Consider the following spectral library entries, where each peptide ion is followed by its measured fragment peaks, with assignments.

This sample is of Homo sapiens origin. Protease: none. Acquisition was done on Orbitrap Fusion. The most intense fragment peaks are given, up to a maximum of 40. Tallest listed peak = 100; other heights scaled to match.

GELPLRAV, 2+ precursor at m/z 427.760
102.052	2	?
112.087	1	imm(R-NH3)
124.039	2	?
141.066	10	?
159.077	17	a2
183.150	7	int LP-CO
187.072	19	b2
211.145	4	int LP
228.650	4	?
246.156	1	?
253.166	4	?
270.193	1	int LR
278.185	14	y5^2+
322.224	2	?
324.203	1	?
325.224	1	?
328.198	5	y3-NH3
345.225	7	y3
350.219	7	?
359.241	2	?
367.246	7	int PLR
393.262	1	?
410.288	2	?
421.256	4	?
438.284	2	int PLRA
441.283	2	y4-NH3
456.294	13	?
458.309	24	y4
468.293	2	?
480.329	1	int LPLR
537.352	2	?
538.336	5	y5-NH3
555.362	100	y5
569.379	1	?
668.448	15	y6
1131.614	1	?
Chance of being right: 99%

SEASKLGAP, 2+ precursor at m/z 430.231
102.055	9	imm(E)
116.071	69	y1
126.055	33	?
129.102	50	?
144.066	10	?
154.050	33	?
155.082	7	?
171.077	29	?
171.113	7	?
172.061	6	?
173.092	6	?
187.108	6	y2
189.087	100	a2
216.135	17	?
217.082	48	b2
242.150	8	int LGA
269.161	6	int ASK-H2O
287.172	8	int ASK
288.120	6	b3
311.209	6	?
325.225	6	?
359.030	8	?
360.030	31	?
370.245	20	int KLGA
382.245	26	?
398.241	8	?
400.256	21	int ASKL
439.267	8	?
446.272	7	?
457.278	28	?
467.263	6	?
485.309	6	y5
500.319	10	?
510.305	23	?
528.315	35	?
546.347	6	?
572.342	7	y6
598.319	7	b6-H2O
643.379	15	y7
893.545	11	?
Chance of being right: 99%

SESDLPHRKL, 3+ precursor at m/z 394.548
102.055	10	imm(E)
110.071	9	imm(H)
120.081	10	?
126.055	21	?
129.102	29	?
136.076	6	?
144.066	5	?
146.546	4	?
146.561	4	?
146.569	4	?
154.050	11	?
157.061	4	?
171.077	12	?
173.445	9	?
175.072	4	int SD-CO
189.087	23	a2
203.067	7	int SD
217.083	3	b2
235.120	11	int PH
252.146	3	?
269.168	6	?
277.142	5	?
277.183	4	y4^2+
314.939	3	?
326.211	4	?
331.132	10	?
399.274	4	y3-NH3
409.232	3	?
416.300	9	y3
440.273	4	?
519.315	10	int PHRK
536.330	4	y4-NH3
537.325	14	?
553.357	34	y4
633.387	3	y5-NH3
650.411	100	y5
763.496	3	y6
874.837	5	?
874.943	4	?
875.042	3	?
Chance of being right: 99%

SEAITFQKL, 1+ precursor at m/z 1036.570
157.134	6	?
173.445	10	?
189.087	9	a2
215.139	7	int IT
217.082	42	b2
221.129	23	int TF-CO
239.150	32	?
240.134	41	?
249.123	15	int TF
257.161	12	int QK
260.197	32	y2
268.166	12	int AIT-H2O
276.135	30	int FQ
286.176	11	int AIT
288.119	100	b3
370.245	20	y3-H2O
371.156	21	?
371.229	24	?
373.208	13	a4
377.182	17	int TFQ
387.204	7	?
388.256	12	y3
389.166	16	?
401.204	21	b4
466.231	9	?
484.240	21	b5-H2O
500.217	9	?
500.287	8	?
502.250	37	b5
518.225	33	?
535.324	19	y4
536.236	8	?
603.316	7	?
631.309	18	b6-H2O
636.373	28	y5
649.321	10	b6
820.493	9	y7
992.555	10	?
1018.557	10	p-H2O
1019.535	11	p-NH3
Chance of being right: 99%

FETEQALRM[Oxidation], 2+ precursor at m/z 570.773
102.055	6	imm(E)
120.081	56	imm(F)
166.053	3	y1
173.443	10	?
185.092	3	?
203.103	6	int ET-CO
213.087	5	int ET-H2O
231.098	6	int ET
249.124	48	a2
277.118	28	b2
322.155	10	y2
359.156	4	int TEQ
371.175	8	?
371.241	5	y3-CH4SO
378.166	3	b3
430.195	4	int TEQA
435.239	14	y3
442.278	14	y4-CH4SO
506.276	25	y4
553.310	5	?
616.328	4	?
617.309	7	y5-NH3
634.334	28	y5
671.384	5	?
681.368	4	?
699.379	32	y6-CH4SO
717.391	7	?
719.303	6	?
745.369	4	y6-H2O
756.403	3	?
763.377	18	y6
773.405	4	?
800.427	100	y7-CH4SO
846.414	7	y7-H2O
849.403	3	?
864.424	51	y7
911.461	11	?
929.470	18	y8-CH4SO
975.464	5	y8-H2O
993.469	11	y8
Chance of being right: 99%